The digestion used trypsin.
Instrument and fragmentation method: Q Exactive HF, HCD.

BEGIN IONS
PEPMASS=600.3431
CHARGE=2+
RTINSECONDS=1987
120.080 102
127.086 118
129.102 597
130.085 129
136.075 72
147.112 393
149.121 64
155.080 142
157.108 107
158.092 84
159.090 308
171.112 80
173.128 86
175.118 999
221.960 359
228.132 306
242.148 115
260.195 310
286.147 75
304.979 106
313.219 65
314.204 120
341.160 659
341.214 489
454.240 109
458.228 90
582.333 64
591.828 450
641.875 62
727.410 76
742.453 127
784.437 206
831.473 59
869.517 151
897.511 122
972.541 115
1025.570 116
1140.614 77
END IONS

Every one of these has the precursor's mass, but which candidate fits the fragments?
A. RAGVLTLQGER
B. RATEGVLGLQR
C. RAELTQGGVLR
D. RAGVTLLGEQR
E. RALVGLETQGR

B
Count of matched b and y ions: 3 for A, 7 for B, 3 for C, 4 for D and 3 for E.

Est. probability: 99%
Fragment assignments: 175.118 -> y1+ +R, 742.453 -> y7+, 972.541 -> y9+ +TE, 458.228 -> b4+, 727.410 -> b7+ +GVL, 897.511 -> b9+ +GL, 1025.570 -> b10+ +Q, 157.108 -> y1-H2O+, 158.092 -> y1-NH3+, 286.147 -> y2-NH3+, 869.517 -> a9+, 591.828 -> p-NH3++